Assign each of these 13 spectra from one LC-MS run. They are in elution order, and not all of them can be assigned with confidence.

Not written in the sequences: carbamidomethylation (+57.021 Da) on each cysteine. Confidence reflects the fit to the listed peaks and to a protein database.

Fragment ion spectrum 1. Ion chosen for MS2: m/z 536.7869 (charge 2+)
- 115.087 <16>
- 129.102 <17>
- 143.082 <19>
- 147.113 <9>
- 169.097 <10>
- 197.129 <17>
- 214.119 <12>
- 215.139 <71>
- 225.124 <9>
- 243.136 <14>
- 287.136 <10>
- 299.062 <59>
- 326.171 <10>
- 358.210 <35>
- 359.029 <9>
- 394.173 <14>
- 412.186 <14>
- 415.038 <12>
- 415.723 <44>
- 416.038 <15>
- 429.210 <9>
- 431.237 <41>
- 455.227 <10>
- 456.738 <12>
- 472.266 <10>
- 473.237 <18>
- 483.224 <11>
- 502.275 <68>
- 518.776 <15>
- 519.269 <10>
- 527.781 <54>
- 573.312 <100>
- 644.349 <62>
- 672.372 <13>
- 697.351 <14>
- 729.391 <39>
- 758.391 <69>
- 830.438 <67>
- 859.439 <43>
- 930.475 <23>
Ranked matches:
#1 ELTGGKEPNK (99%)
Explained peaks: 215.139 a2; 830.438 y8; 527.781 precursor-H2O^2; 415.723 y8^2; 729.391 y7; 358.210 y3; 129.102 y1-H2O; 243.136 b2; 697.351 b7-H2O; 672.372 y6; 472.266 y9^2; 326.171 b3-H2O; 455.227 b9-NH3^2; 225.124 b2-H2O; 147.113 y1
Probable co-eluting peptide: AAATNAAAGAQR (2+), giving 143.082 b2; 214.119 b3; 429.210 b5; 431.237 y4; 502.275 y5; 573.312 y6; 644.349 y7; 758.391 y8; 859.439 y9; 930.475 y10

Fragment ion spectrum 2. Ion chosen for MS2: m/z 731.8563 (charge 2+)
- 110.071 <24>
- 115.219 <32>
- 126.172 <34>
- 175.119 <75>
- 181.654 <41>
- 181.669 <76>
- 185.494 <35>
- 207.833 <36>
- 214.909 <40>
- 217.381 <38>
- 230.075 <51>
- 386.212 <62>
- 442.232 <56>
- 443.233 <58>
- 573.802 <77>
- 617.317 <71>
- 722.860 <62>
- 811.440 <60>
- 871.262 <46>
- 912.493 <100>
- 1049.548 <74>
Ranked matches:
#1 GGDSPHTTHALVDR (90%)
Explained peaks: 912.493 y8; 573.802 y10^2; 175.119 y1; 1049.548 y9; 617.317 y11^2; 811.440 y7; 230.075 b3; 110.071 imm. H

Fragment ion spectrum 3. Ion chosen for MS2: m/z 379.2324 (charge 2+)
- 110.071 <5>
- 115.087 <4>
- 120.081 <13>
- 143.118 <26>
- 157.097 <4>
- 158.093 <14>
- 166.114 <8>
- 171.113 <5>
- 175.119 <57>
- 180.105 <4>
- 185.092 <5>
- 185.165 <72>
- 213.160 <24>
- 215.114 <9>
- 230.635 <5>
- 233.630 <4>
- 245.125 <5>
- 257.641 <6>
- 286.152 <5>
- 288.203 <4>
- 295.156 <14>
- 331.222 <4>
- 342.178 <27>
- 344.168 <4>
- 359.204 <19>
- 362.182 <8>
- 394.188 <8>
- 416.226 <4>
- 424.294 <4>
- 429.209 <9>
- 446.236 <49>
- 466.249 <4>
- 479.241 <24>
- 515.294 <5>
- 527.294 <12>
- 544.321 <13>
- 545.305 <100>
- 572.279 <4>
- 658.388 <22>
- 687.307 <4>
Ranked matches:
#1 VLVSPSR (99%)
Explained peaks: 545.305 y5; 185.165 a2; 175.119 y1; 446.236 y4; 342.178 y3-NH3; 213.160 b2; 658.388 y6; 359.204 y3; 158.093 y1-NH3; 527.294 y5-H2O; 429.209 y4-NH3; 245.125 y2-NH3; 185.092 internal SP; 157.097 internal SP-CO

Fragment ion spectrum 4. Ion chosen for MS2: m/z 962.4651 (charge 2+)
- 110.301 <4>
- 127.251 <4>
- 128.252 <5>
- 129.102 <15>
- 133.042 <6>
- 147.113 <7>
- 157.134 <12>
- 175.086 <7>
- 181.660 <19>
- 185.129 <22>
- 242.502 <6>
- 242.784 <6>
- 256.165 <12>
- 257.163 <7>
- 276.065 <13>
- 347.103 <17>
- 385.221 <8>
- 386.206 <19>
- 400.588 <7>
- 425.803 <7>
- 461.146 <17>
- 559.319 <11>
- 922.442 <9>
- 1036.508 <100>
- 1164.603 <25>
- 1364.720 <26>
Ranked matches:
#1 CDANVSLKPAGTTEFGTR (90%)
Explained peaks: 1036.508 y10; 1364.720 y13; 1164.603 y11; 347.103 b3; 461.146 b4; 276.065 b2; 133.042 a1

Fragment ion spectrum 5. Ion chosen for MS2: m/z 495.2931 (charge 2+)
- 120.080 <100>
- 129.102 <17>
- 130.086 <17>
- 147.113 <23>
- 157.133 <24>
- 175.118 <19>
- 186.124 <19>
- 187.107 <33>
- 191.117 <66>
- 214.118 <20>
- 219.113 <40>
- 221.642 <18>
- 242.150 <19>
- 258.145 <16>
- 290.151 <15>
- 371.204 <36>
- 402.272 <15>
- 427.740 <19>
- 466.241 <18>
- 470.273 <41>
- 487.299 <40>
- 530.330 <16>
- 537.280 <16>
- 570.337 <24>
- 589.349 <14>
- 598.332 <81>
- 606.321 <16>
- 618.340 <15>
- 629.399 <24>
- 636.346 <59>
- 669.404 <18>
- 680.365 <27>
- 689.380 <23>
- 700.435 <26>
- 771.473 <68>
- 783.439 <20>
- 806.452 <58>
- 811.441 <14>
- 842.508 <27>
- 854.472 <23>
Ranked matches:
#1 FAAAVQAALK (99%)
Explained peaks: 120.080 imm. F; 771.473 y8; 191.117 a2; 219.113 b2; 842.508 y9; 700.435 y7; 629.399 y6; 147.113 y1; 214.118 internal AAA; 242.150 internal AAV; 130.086 y1-NH3; 129.102 y1-H2O; 530.330 y5; 290.151 b3; 402.272 y4
Probable co-eluting peptide: VRDVQVNVDVAGHTVIEK (4+), giving 371.204 b3; 470.273 b4; 598.332 b5; 783.439 y7; 811.441 b7; 854.472 y8

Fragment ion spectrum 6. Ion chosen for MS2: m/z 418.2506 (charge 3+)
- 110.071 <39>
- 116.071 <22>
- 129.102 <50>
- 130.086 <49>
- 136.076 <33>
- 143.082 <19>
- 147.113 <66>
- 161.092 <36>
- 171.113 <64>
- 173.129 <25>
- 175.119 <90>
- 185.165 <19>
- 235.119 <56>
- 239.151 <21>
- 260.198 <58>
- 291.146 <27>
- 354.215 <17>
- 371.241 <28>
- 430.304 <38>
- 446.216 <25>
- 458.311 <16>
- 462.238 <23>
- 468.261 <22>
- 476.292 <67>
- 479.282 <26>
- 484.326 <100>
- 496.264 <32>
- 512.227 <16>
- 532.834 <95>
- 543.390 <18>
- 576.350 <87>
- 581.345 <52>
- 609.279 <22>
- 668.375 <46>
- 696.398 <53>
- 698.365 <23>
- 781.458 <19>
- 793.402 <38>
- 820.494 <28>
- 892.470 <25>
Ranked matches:
#1 TSLVRPDLPVR (99%)
Explained peaks: 484.326 y4; 532.834 y9^2; 175.119 y1; 576.350 y10^2; 476.292 y8^2; 581.345 y5-H2O; 161.092 a2; 371.241 y3; 468.261 internal VRPD; 354.215 y3-NH3

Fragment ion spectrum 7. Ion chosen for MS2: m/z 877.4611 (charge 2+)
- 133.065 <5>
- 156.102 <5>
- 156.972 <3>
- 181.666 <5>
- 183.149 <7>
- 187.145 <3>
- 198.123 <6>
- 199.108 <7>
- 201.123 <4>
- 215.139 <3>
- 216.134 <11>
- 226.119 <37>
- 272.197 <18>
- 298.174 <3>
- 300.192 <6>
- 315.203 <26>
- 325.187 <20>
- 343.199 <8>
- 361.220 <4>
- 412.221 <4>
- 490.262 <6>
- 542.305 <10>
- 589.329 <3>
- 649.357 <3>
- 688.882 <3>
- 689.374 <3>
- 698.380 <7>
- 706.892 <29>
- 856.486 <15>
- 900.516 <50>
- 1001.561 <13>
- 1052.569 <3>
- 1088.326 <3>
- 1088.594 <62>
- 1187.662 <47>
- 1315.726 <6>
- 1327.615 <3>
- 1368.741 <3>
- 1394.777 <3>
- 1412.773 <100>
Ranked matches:
#1 TLLVDDAQQLDPQAAR (60%)
Explained peaks: 542.305 y5; 1327.615 y12; 187.145 a2; 215.139 b2

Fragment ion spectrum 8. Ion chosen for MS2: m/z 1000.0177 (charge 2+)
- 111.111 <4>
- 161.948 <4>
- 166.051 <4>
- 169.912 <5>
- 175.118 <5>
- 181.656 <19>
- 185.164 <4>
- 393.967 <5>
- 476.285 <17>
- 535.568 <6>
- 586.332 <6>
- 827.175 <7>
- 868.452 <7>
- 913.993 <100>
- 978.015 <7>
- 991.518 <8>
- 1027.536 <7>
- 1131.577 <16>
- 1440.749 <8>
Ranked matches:
#1 GDTREPVIPFAQPDSLTR (60%)
Explained peaks: 913.993 y16^2; 476.285 y4; 1131.577 y10; 868.452 b8; 175.118 y1

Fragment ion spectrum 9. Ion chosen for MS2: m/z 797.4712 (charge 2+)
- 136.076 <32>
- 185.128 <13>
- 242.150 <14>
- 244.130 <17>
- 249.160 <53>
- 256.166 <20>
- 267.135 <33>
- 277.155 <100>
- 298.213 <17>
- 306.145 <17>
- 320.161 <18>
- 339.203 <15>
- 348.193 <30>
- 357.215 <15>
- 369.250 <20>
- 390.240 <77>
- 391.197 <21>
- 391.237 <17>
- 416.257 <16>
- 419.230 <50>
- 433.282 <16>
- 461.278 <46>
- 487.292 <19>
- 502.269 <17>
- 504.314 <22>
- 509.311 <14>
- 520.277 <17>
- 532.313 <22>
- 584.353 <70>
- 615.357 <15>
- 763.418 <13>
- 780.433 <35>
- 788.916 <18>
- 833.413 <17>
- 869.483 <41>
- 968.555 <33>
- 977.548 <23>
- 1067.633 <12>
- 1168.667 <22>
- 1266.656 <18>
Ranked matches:
#1 VAAALTVVGLDPALGAR (99%)
Explained peaks: 584.353 y6; 869.483 y9; 968.555 y10; 1168.667 y12; 369.250 internal VVGL; 256.166 internal AAL; 487.292 y5; 416.257 y4; 339.203 internal PALG; 357.215 internal AALT; 509.311 b6-H2O; 242.150 b3; 1067.633 y11

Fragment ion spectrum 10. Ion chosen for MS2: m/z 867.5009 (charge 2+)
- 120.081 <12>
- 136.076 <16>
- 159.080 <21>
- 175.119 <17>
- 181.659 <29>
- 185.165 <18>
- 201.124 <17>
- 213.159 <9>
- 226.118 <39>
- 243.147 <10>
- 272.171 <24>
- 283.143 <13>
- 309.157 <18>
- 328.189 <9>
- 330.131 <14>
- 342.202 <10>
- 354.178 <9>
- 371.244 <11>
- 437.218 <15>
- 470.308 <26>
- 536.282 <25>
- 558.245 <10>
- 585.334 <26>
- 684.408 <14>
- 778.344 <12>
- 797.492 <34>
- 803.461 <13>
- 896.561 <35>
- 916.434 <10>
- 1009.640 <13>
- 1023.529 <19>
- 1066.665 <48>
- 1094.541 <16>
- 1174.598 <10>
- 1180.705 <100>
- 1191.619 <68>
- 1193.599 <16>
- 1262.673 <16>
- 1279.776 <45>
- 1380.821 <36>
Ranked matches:
#1 AGPQTVNGLVLVDVVPR (99%)
Explained peaks: 1180.705 y11; 1066.665 y10; 1279.776 y12; 226.118 b3; 1380.821 y13; 896.561 y8; 797.492 y7; 470.308 y4; 585.334 y5; 536.282 b6-H2O; 272.171 y2; 185.165 internal LV-CO; 175.119 y1; 201.124 internal TV; 437.218 b5-H2O; 684.408 y6; 283.143 internal GPQ; 803.461 y15^2; 1009.640 y9; 371.244 y3; 213.159 internal LV; 354.178 b4; 328.189 internal LVD

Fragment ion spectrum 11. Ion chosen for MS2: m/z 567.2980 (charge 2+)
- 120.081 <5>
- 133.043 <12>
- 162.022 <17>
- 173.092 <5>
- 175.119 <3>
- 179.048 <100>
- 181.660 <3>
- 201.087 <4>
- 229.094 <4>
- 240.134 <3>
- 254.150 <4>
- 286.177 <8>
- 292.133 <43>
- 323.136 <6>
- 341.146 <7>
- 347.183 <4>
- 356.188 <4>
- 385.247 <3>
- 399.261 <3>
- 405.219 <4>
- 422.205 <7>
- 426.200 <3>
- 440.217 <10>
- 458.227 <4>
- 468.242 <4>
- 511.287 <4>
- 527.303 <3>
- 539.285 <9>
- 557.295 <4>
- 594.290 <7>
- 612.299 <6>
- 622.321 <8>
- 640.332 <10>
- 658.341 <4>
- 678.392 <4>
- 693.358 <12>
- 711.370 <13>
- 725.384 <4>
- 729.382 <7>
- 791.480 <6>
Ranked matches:
#1 EAASVVTALLC (99%)
Explained peaks: 179.048 y1; 292.133 y2; 711.370 b8-H2O; 133.043 imm. C(cam); 440.217 b5-H2O; 640.332 b7-H2O; 539.285 b6-H2O; 286.177 internal SVV; 341.146 b4-H2O; 729.382 b8; 173.092 a2; 557.295 b6; 405.219 y3; 458.227 b5; 658.341 b7; 201.087 b2; 385.247 internal VTAL; 399.261 internal TALL

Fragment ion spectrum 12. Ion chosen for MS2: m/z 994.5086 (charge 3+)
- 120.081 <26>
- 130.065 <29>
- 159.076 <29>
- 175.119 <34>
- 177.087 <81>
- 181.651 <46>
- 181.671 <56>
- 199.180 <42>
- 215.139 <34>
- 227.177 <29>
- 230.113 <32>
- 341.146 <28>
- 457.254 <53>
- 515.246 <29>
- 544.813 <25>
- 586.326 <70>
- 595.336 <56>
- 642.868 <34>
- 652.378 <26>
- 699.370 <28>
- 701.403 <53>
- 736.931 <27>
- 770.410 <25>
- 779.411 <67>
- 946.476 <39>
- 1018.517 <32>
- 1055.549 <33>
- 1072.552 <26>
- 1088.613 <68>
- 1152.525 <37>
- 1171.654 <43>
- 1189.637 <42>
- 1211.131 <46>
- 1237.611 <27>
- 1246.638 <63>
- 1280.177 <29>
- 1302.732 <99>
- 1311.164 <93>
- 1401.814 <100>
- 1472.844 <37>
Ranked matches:
#1 ILTEANHPLVTLVATM(ox)DEAADKAAELASA (90%)
Explained peaks: 1401.814 b13; 1302.732 b12; 1311.164 b25^2; 177.087 y2; 586.326 b11-H2O^2; 1088.613 b10; 779.411 b7; 1246.638 b24^2; 595.336 b11^2; 701.403 b13^2; 1211.131 b23^2; 1171.654 b11-H2O; 199.180 a2; 1189.637 b11; 946.476 y10; 1472.844 b14; 642.868 b12-H2O^2; 215.139 internal LT; 1018.517 b19^2; 230.113 y3-H2O; 227.177 b2; 159.076 y2-H2O; 1237.611 b24-H2O^2; 736.931 b14^2; 544.813 b10^2

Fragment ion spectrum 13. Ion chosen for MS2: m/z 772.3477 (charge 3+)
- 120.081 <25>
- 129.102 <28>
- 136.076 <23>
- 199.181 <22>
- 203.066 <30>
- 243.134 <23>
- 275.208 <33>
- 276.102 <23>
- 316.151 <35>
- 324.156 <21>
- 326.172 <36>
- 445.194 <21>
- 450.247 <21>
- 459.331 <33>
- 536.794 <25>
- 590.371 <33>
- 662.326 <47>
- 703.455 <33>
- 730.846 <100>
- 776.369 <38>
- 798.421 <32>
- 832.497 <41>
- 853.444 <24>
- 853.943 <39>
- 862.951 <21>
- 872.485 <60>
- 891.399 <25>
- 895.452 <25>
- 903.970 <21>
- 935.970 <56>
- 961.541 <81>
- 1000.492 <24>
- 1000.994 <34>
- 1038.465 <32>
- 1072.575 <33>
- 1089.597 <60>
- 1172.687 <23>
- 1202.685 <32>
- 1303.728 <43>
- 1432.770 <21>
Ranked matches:
#1 NDDSFYLPPEVFDNPDFQR (90%)
Explained peaks: 730.846 y12^2; 662.326 y5; 776.369 y6; 326.172 internal PEV; 1038.465 y8; 120.081 imm. F; 891.399 y7; 136.076 imm. Y; 450.247 y3; 324.156 internal PPE
Probable co-eluting peptide: SDLEM(ox)QYETLQEELMALKK (3+), giving 203.066 b2; 275.208 y2; 316.151 b3; 445.194 b4; 459.331 y4; 590.371 y5; 703.455 y6; 832.497 y7; 961.541 y8; 1089.597 y9; 1202.685 y10; 1303.728 y11; 1432.770 y12

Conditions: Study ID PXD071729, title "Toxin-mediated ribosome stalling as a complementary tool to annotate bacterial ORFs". Species of origin: Mycobacterium tuberculosis H37Rv. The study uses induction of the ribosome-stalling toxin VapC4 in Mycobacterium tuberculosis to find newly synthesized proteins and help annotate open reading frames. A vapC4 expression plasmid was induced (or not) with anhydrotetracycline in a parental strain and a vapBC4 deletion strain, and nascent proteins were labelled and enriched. Proteolysis was carried out with trypsin. Data acquired on Orbitrap Eclipse.